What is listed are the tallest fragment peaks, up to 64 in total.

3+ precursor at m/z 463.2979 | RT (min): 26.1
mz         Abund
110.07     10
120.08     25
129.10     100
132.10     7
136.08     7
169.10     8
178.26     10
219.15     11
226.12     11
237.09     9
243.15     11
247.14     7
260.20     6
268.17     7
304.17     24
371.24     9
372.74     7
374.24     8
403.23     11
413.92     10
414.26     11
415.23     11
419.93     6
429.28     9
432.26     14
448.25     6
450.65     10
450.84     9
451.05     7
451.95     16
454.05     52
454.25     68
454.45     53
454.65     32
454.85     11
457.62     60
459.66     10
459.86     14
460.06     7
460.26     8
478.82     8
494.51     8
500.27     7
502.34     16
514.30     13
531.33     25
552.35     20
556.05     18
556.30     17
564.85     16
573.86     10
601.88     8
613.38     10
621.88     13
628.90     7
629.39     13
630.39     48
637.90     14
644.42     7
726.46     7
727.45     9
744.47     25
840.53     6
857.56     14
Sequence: KGVFVLNKKNKL (very strong)
PTMs: none
Theoretical neutral mass: 1386.8711 Da
Precursor error: +0.6 ppm
Bond coverage: 10 of 11
Precursor neutral mass: 1386.872 Da
Assigned peaks: 120.08 imm(F); 132.10 y(1); 169.10 b(2)-NH3; 260.20 y(2); 268.17 b(3)-NH3; 304.17 internal GVF; 371.24 internal NKK; 372.74 y(6)^2; 374.24 y(3); 403.23 internal GVFV; 415.23 b(4)-NH3; 429.28 y(7)^2; 432.26 b(4); 457.62 parent-NH3^3; 478.82 y(8)^2; 502.34 y(4); 514.30 b(5)-NH3; 531.33 b(5); 552.35 y(9)^2; 564.85 b(10)^2; 601.88 y(10)^2; 621.88 y(11)-NH3^2; 628.90 b(11)^2; 630.39 y(11)^2; 644.42 b(6); 727.45 y(6)-NH3; 744.47 y(6); 840.53 y(7)-NH3; 857.56 y(7)

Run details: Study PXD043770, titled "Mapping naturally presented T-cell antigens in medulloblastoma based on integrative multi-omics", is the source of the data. The material is from Homo sapiens. Conditions of this sample: material: brain tumor tissue; clinical group: medulloblastoma; extract: HLA class II immunoprecipitation (Tü39 and L243). Take into account that no protease digestion was applied to these peptides. Note that the data were acquired on Orbitrap Fusion Lumos with HCD fragmentation.